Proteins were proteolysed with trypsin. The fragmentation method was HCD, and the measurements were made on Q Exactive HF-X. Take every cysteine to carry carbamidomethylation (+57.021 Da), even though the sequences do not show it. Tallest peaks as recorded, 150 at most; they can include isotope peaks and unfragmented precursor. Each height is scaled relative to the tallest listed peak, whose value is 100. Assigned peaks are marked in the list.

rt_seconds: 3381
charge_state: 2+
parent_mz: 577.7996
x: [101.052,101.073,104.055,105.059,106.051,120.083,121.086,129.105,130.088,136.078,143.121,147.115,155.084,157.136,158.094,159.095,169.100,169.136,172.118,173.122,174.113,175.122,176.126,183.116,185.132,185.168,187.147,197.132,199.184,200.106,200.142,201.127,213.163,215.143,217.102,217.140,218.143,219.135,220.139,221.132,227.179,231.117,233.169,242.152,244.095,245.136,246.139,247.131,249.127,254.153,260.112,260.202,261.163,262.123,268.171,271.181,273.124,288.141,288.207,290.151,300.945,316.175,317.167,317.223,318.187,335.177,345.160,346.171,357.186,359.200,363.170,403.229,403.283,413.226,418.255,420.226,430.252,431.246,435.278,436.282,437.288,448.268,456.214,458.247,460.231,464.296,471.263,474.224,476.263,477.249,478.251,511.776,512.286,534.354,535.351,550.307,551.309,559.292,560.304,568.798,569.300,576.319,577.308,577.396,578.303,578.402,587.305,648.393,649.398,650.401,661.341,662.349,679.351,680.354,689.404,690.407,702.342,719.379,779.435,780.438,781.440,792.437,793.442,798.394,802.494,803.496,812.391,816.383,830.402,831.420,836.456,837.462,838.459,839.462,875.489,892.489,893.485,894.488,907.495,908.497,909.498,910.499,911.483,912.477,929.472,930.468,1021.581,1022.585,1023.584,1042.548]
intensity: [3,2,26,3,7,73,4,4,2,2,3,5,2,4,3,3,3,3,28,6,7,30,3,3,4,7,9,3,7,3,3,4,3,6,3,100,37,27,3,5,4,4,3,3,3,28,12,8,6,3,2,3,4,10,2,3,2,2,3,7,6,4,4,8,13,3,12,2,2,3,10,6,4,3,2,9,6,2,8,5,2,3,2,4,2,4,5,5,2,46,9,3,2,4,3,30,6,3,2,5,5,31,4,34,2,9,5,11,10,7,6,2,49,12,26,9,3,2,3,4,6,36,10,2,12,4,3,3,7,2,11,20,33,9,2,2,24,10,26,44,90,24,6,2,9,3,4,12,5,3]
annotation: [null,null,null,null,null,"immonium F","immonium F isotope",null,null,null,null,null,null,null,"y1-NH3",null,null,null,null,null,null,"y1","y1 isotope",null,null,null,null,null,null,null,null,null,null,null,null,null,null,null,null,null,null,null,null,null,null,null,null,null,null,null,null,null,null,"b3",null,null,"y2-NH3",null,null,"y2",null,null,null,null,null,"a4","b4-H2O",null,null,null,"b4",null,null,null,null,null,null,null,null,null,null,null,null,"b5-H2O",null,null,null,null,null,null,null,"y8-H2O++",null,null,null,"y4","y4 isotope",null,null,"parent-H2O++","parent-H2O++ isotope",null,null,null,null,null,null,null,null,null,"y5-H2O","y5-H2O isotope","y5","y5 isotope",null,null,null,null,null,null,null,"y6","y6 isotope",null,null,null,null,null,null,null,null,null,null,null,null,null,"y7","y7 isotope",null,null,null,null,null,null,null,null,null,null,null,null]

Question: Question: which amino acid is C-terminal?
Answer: The residue is arginine (R).

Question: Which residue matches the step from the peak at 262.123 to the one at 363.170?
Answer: Taking the difference yields 101.047, in agreement with threonine (T), residue mass 101.048.

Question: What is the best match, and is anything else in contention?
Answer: GGFTLEFIDR, 0.90
Likely interfering peptide: MLAGMNVFIR/2 at m/z 576.31, with b2 245.14, y2 288.21, b3 316.18, y3 435.28, y5 648.39, y6 779.44, y7 836.46, y8 907.50